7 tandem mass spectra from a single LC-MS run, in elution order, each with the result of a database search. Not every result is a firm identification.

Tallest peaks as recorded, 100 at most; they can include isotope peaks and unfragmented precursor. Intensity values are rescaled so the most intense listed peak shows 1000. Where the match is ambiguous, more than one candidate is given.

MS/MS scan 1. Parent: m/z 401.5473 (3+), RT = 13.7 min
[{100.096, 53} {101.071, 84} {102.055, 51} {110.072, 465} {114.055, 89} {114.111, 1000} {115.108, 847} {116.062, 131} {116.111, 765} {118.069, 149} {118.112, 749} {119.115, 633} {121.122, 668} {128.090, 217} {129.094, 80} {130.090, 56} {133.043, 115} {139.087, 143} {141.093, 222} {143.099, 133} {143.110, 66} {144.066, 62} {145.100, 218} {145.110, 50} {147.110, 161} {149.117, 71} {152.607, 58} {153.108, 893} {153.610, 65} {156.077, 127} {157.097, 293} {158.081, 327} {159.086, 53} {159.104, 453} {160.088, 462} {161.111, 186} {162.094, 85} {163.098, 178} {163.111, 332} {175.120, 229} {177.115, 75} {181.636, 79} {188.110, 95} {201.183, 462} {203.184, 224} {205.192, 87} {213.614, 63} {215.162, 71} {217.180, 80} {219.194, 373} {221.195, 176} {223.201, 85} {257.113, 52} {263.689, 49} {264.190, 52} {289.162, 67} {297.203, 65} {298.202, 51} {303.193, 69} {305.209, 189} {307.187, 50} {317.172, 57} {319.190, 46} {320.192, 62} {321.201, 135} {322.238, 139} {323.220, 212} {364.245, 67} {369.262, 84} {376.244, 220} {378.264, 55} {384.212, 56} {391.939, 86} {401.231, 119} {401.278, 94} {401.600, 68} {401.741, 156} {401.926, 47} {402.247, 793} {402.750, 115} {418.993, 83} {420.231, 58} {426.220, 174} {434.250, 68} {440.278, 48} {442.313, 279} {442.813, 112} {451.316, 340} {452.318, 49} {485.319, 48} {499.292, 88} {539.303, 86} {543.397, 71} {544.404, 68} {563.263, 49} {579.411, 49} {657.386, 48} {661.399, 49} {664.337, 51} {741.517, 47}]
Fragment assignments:
175.120,y1 +R
289.162,y2 +N
426.220,y3 +H
213.614,y3^2
539.303,y4 +L
376.244,b1 +[+304.2054]-A
664.337,b3 +C[+57.0215]Q
101.071,immonium Q
110.072,immonium H
133.043,immonium C(cam)
114.111,reporter
115.108,reporter
116.111,reporter
118.112,reporter
119.115,reporter
121.122,reporter
Candidate: [+304.2054]-AC[+57.0215]QLHNR
Probability: 0.65

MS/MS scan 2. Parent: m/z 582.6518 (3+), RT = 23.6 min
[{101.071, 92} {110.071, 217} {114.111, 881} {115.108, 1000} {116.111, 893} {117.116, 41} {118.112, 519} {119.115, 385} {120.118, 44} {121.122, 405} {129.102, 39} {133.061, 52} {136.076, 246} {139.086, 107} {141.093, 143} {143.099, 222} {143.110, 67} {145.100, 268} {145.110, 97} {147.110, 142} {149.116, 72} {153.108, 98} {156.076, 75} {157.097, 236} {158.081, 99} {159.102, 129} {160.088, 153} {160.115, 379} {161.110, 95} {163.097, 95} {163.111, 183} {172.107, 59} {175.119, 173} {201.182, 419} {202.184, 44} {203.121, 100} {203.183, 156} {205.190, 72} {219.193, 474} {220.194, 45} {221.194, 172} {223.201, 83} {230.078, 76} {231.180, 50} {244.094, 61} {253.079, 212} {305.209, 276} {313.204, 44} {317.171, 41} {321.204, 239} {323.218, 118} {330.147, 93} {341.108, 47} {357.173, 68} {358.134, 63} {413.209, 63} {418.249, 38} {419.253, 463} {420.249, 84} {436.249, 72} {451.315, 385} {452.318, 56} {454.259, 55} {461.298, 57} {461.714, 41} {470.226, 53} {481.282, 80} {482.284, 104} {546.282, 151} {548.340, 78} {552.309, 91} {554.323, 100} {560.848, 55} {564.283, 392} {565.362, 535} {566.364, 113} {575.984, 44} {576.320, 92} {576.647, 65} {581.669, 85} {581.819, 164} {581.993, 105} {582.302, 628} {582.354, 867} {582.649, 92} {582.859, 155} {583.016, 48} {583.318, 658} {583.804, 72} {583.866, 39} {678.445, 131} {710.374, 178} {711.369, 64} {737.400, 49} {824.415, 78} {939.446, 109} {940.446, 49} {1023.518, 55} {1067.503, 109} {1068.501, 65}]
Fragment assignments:
451.315,y1 +K[+304.2054]
565.362,y2 +N
678.445,y3 +I
419.253,b1 +[+304.2054]-N
710.374,b3 +YQ
824.415,b4 +N
939.446,b5 +D
1067.503,b6 +Q
548.340,y2-17
554.323,a2
576.320,parent-18^3
576.647,parent-17^3
357.173,internal DQI
358.134,internal QND
101.071,immonium Q
136.076,immonium Y
305.209,tag ion
114.111,reporter
115.108,reporter
116.111,reporter
117.116,reporter
118.112,reporter
119.115,reporter
120.118,reporter
121.122,reporter
452.318,y1 isotope
566.364,y2 isotope
940.446,b5 isotope
1068.501,b6 isotope
Candidate: [+304.2054]-NYQNDQINK[+304.2054] as its M+1 isotope
Probability: 0.99

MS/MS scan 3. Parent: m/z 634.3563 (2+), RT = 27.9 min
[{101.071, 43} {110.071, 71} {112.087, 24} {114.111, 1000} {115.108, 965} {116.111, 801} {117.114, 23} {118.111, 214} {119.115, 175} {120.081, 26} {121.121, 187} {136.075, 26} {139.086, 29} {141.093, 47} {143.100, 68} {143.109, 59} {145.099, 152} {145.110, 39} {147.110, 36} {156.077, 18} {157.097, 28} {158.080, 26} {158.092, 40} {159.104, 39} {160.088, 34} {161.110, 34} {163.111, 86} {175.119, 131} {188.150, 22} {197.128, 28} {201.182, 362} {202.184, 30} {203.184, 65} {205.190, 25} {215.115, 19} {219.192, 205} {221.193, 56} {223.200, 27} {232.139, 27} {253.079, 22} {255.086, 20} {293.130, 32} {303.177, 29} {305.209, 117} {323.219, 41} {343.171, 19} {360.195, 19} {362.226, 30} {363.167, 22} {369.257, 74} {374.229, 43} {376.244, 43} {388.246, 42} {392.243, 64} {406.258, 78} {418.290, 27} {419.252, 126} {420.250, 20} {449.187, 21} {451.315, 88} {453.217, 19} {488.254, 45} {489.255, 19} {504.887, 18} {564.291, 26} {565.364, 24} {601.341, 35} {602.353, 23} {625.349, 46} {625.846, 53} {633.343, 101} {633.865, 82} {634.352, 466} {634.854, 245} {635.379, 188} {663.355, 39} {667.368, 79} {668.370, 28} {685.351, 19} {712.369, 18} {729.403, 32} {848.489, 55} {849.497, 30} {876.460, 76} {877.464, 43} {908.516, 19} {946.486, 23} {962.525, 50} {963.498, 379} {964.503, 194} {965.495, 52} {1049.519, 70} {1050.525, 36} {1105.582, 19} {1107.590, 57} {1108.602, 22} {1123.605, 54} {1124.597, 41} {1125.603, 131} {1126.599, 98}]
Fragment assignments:
175.119,y1 +R
232.139,y2 +G
360.195,y3 +Q
488.254,y4 +Q
601.341,y5 +L
729.403,y6 +Q
876.460,y7 +F
392.243,b1 +[+304.2054]-S
667.368,b3 +FQ
908.516,b5 +LQ
158.092,y1-17
215.115,y2-17
343.171,y3-17
712.369,y6-17
625.349,parent-18^2
625.846,parent-17^2
634.352,parent^2
101.071,immonium Q
112.087,immonium R-17
305.209,tag ion
114.111,reporter
115.108,reporter
116.111,reporter
117.114,reporter
118.111,reporter
119.115,reporter
121.121,reporter
489.255,y4 isotope
634.854,parent^2 isotope
668.370,b3 isotope
877.464,y7 isotope
Candidate: [+304.2054]-SFQLQQGR
Probability: 0.99

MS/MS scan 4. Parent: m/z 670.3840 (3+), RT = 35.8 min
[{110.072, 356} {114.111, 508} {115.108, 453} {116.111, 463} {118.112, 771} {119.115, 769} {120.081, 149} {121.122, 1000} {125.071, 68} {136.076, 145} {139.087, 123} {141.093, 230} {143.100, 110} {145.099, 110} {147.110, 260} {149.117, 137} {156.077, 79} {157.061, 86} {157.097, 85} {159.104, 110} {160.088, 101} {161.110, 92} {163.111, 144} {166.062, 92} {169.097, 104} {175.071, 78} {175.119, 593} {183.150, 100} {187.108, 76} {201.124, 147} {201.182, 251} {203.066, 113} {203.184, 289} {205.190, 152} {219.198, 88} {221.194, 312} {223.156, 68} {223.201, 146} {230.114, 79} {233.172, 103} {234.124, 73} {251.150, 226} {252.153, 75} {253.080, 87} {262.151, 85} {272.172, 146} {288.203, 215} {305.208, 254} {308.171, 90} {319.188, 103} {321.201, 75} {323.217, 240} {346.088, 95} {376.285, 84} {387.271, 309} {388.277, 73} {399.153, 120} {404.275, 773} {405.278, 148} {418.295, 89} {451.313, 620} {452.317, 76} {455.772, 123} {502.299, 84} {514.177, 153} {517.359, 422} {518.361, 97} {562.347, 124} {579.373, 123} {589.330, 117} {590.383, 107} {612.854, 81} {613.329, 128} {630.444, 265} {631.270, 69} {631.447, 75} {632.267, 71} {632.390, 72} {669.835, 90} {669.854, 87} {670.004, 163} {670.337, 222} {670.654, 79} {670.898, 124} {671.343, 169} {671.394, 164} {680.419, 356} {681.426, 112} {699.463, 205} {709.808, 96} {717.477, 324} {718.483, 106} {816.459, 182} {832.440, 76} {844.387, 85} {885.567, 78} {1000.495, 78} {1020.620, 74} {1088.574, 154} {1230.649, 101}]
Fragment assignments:
451.313,y1 +K[+304.2054]
579.373,y2 +Q
680.419,y3 +T
404.275,b1 +[+304.2054]-V
517.359,b2 +I
630.444,b3 +L
717.477,b4 +S
885.567,b6 +PA
1230.649,b9 +N[+0.9840]DD
562.347,y2-17
699.463,b4-18
376.285,a1
346.088,internal N[+0.9840]DD
514.177,internal PAN[+0.9840]DD
305.208,tag ion
114.111,reporter
115.108,reporter
116.111,reporter
118.112,reporter
119.115,reporter
121.122,reporter
405.278,b1 isotope
452.317,y1 isotope
518.361,b2 isotope
631.447,b3 isotope
681.426,y3 isotope
718.483,b4 isotope
Candidate: [+304.2054]-VILSPAN[+0.9840]DDVTQK[+304.2054]
Probability: 0.95

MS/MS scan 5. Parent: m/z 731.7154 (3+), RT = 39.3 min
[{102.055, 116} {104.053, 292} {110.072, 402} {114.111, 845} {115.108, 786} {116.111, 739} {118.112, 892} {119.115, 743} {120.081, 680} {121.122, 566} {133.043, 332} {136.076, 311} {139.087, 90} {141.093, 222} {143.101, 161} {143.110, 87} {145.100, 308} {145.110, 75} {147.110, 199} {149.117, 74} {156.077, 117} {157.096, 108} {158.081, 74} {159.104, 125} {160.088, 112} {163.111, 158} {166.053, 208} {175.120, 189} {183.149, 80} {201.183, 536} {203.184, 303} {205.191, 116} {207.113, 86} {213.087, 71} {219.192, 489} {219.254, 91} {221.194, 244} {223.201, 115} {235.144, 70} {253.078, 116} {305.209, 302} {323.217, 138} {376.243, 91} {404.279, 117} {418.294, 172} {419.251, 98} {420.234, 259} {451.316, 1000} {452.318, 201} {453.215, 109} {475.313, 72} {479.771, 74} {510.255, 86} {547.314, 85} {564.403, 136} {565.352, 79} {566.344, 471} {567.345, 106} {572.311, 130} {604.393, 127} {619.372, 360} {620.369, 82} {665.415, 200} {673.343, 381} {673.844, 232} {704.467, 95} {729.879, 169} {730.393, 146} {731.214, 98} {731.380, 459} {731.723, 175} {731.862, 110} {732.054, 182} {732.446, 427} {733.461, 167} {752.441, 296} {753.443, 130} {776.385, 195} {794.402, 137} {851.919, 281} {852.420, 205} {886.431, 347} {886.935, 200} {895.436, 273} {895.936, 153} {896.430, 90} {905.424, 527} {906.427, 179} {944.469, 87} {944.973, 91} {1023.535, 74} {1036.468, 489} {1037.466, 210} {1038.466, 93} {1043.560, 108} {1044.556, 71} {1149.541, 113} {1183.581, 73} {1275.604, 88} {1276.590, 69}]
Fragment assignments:
451.316,y1 +K[+304.2054]
566.344,y2 +D
665.415,y3 +V
752.441,y4 +S
1043.560,y7 +GSF
419.251,b1 +[+304.2054]-N
547.314,b2 +Q
776.385,b4 +ND
905.424,b5 +E
1036.468,b6 +M
1149.541,b7 +I
1275.604,b9-18
1276.590,b9-17
102.055,immonium E
104.053,immonium M
305.209,tag ion
114.111,reporter
115.108,reporter
116.111,reporter
118.112,reporter
119.115,reporter
121.122,reporter
452.318,y1 isotope
567.345,y2 isotope
753.443,y4 isotope
906.427,b5 isotope
1037.466,b6 isotope
1038.466,b6 2nd isotope
1044.556,y7 isotope
Candidate: [+304.2054]-NQNDEMIGSFSVDK[+304.2054] as its M+1 isotope
Probability: 0.99

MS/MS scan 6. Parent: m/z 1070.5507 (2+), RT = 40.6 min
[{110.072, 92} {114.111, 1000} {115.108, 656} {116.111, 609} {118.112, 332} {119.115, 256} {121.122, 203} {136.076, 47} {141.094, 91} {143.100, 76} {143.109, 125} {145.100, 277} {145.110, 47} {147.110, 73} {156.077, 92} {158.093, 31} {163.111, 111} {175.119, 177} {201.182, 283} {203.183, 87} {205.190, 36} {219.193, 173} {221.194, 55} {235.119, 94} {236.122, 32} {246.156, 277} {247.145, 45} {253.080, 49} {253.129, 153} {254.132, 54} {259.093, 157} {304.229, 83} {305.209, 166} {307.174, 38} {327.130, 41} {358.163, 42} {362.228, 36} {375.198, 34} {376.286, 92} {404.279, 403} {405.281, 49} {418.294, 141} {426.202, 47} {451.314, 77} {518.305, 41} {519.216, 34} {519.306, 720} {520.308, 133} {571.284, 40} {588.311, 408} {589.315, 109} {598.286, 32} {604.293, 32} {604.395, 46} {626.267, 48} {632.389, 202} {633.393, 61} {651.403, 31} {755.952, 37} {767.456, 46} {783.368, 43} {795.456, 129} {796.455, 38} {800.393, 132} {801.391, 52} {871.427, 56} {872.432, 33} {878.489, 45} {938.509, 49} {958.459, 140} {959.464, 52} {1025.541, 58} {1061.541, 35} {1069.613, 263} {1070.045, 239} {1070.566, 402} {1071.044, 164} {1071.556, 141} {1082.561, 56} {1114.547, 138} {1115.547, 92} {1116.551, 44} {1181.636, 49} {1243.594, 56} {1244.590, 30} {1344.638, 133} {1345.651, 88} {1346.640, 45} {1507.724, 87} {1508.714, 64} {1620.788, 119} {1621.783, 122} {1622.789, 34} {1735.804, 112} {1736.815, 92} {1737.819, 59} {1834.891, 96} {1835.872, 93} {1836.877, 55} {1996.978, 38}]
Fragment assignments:
175.119,y1 +R
246.156,y2 +A
375.198,y3 +E
588.311,y5 +NV
800.393,y7 +PD
871.427,y8 +A
958.459,y9 +S
1114.547,y11 +GV
1243.594,y12 +E
1344.638,y13 +T
1507.724,y14 +Y
1620.788,y15 +L
1735.804,y16 +D
404.279,b1 +[+304.2054]-V
519.306,b2 +D
632.389,b3 +L
795.456,b4 +Y
1025.541,b6 +TE
1082.561,b7 +G
1181.636,b8 +V
158.093,y1-17
571.284,y5-17
783.368,y7-17
878.489,b5-18
376.286,a1
604.395,a3
767.456,a4
1061.541,parent-17^2
1070.045,parent^2
327.130,internal PDN
426.202,internal PDNV
136.076,immonium Y
114.111,reporter
115.108,reporter
116.111,reporter
118.112,reporter
119.115,reporter
121.122,reporter
405.281,b1 isotope
520.308,b2 isotope
589.315,y5 isotope
633.393,b3 isotope
796.455,b4 isotope
801.391,y7 isotope
872.432,y8 isotope
959.464,y9 isotope
1115.547,y11 isotope
1116.551,y11 2nd isotope
1244.590,y12 isotope
1345.651,y13 isotope
1508.714,y14 isotope
1621.783,y15 isotope
1622.789,y15 2nd isotope
1736.815,y16 isotope
1737.819,y16 2nd isotope
Candidate: [+304.2054]-VDLYTEGVSAPDNVEAR as its M+1 isotope
Probability: 0.99

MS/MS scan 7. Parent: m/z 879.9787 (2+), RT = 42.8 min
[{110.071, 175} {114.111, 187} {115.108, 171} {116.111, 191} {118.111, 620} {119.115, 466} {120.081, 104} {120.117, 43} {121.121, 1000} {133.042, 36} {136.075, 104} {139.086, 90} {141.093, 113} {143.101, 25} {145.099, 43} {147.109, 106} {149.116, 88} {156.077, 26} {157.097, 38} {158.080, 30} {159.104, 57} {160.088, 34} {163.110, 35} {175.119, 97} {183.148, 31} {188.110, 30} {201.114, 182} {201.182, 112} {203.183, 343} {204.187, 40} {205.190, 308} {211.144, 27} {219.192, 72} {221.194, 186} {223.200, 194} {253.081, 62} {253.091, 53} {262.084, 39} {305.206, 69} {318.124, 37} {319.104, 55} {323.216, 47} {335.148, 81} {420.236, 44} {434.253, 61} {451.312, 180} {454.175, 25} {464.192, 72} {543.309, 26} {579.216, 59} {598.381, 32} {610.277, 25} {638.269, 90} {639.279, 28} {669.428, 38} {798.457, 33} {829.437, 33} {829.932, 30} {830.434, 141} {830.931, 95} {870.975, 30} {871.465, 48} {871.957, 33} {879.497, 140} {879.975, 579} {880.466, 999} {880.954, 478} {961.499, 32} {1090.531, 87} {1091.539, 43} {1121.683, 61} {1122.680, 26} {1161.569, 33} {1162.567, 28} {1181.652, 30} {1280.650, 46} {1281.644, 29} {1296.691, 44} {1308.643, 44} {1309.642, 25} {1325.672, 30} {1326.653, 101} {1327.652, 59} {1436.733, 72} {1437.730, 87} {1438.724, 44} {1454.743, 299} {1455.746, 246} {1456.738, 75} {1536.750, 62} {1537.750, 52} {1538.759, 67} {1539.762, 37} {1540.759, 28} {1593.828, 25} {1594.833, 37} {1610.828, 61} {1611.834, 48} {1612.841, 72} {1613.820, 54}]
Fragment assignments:
451.312,y1 +K[+304.2054]
598.381,y2 +F
669.428,y3 +A
798.457,y4 +E
1121.683,y7 +PIL
262.084,b2 +C[+57.0215]T
319.104,b3 +G
638.269,b5 +YR
961.499,b8 +PIL
1090.531,b9 +E
1161.569,b10 +A
1308.643,b11 +F
133.042,a1
610.277,a5
870.975,parent-18^2
871.465,parent-17^2
879.975,parent^2
136.075,immonium Y
114.111,reporter
115.108,reporter
116.111,reporter
118.111,reporter
119.115,reporter
120.117,reporter
121.121,reporter
1091.539,b9 isotope
1122.680,y7 isotope
1162.567,b10 isotope
1309.642,b11 isotope
Candidate: C[+57.0215]TGYRPILEAFK[+304.2054]
Probability: 0.99

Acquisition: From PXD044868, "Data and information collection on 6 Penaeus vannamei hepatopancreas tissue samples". Organism(s): Penaeus vannamei. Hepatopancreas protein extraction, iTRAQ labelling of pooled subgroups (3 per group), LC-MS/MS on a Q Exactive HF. Recorded for this sample: material: hepatopancreas; treatment: white spot syndrome virus infection; time: 12 h post infection. Cleaved with trypsin. The peptides were measured on Q Exactive HF.